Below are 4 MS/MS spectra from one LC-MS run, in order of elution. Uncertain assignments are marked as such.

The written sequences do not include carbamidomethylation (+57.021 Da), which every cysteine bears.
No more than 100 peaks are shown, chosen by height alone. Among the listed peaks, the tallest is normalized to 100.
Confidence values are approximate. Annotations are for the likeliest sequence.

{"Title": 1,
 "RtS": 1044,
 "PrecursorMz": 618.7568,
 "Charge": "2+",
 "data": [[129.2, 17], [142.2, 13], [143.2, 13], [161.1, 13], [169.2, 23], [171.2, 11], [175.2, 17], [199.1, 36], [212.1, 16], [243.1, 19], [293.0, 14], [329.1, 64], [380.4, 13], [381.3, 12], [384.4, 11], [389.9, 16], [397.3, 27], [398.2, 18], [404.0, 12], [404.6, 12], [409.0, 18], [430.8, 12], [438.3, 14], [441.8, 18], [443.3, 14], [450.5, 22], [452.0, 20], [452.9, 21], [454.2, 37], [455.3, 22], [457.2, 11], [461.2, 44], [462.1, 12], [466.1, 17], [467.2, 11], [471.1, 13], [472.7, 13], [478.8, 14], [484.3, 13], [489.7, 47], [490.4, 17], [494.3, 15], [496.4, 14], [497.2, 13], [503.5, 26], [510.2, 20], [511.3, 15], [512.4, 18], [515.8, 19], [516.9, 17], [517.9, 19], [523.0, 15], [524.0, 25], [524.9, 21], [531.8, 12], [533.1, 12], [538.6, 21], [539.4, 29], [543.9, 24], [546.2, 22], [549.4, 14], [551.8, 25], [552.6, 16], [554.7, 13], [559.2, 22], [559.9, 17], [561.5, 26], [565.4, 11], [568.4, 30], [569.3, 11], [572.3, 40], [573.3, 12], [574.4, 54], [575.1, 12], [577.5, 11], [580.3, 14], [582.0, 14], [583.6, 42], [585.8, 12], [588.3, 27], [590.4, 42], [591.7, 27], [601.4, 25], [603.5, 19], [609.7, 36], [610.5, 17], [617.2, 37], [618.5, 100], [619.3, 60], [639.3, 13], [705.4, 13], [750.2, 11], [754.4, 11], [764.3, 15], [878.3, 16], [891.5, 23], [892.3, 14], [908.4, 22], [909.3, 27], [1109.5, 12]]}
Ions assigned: no ion series assigned
Putative peptide: no confident match
Precursor neutral mass: 1235.499 Da

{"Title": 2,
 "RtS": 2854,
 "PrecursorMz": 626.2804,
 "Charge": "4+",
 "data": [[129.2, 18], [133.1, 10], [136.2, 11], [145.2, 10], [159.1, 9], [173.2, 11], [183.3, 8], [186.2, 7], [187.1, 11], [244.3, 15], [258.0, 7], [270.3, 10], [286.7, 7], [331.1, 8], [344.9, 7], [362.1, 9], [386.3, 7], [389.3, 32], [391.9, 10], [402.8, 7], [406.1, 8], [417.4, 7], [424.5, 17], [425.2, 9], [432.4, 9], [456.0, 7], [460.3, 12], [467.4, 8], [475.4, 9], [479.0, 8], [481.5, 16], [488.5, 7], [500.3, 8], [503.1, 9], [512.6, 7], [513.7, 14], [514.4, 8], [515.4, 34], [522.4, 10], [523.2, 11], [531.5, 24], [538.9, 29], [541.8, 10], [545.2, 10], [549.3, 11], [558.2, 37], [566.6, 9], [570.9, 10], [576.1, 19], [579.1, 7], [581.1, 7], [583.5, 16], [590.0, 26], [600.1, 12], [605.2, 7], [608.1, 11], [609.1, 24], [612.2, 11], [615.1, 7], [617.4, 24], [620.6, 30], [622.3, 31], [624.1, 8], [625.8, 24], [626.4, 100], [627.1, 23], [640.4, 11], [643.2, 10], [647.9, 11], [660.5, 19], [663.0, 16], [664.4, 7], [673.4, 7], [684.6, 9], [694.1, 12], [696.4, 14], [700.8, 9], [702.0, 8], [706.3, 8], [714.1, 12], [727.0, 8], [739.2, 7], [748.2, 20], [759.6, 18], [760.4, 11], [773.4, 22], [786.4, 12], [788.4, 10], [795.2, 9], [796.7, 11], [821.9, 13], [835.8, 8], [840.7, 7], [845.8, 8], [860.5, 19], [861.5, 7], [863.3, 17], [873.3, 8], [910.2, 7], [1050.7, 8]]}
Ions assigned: no ion series assigned
Putative peptide: no peptide assigned
Precursor neutral mass: 2501.092 Da

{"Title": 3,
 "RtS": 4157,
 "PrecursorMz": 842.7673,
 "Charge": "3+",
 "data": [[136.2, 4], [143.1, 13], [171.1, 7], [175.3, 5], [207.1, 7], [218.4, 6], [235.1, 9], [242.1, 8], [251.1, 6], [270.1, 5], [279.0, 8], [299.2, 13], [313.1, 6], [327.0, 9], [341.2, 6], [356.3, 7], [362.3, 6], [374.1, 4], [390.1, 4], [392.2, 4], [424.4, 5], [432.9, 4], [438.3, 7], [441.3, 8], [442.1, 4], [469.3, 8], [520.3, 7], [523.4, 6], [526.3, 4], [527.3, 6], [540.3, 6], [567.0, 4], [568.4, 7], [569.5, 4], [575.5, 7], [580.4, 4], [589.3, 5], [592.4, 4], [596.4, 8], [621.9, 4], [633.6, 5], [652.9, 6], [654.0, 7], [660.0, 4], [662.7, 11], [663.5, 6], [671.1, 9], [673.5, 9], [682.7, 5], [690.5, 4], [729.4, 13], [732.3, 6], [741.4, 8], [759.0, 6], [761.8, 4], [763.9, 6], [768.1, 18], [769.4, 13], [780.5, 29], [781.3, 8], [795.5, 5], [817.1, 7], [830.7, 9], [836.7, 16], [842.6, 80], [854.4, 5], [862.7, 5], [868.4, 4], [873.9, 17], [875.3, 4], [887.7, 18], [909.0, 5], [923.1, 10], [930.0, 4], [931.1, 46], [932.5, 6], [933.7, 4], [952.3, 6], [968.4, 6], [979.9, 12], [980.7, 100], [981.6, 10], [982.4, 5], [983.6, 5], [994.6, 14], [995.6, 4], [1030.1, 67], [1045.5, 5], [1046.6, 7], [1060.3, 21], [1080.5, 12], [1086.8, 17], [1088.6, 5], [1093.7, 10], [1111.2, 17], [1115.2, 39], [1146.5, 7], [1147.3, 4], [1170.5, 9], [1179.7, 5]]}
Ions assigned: no ion series assigned
Putative peptide: unknown
Precursor neutral mass: 2525.280 Da

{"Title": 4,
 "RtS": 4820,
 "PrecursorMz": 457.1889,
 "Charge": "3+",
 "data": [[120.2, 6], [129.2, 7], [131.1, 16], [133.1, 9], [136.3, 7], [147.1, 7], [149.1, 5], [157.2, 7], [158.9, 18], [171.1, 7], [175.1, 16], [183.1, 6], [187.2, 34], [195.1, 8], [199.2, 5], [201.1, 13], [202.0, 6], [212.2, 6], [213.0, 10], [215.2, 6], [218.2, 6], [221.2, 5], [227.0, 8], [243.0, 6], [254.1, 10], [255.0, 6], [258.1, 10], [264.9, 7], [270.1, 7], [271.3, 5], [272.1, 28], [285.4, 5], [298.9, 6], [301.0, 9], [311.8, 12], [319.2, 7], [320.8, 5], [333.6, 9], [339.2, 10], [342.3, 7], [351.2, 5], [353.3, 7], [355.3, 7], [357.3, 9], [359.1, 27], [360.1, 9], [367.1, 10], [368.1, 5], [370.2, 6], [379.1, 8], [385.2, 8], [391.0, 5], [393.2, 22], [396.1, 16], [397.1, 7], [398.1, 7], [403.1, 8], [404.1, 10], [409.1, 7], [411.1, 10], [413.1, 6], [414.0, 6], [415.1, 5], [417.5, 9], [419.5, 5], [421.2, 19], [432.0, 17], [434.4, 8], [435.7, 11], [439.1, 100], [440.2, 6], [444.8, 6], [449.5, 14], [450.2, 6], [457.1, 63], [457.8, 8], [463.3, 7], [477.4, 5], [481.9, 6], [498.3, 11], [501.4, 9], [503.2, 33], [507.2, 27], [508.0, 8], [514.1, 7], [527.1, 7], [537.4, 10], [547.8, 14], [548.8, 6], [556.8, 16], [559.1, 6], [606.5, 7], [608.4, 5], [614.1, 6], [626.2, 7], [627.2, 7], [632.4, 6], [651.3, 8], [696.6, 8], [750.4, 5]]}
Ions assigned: no ion series assigned
Putative peptide: no reliable match
Precursor neutral mass: 1368.545 Da

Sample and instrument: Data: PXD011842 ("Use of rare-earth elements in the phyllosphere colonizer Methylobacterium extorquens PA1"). Sample origin: Methylorubrum extorquens PA1. Digestion protease: trypsin. Recorded with HCD fragmentation (instrument: Orbitrap Fusion). Fragments were measured at unit resolution, so match them within 0.5 m/z.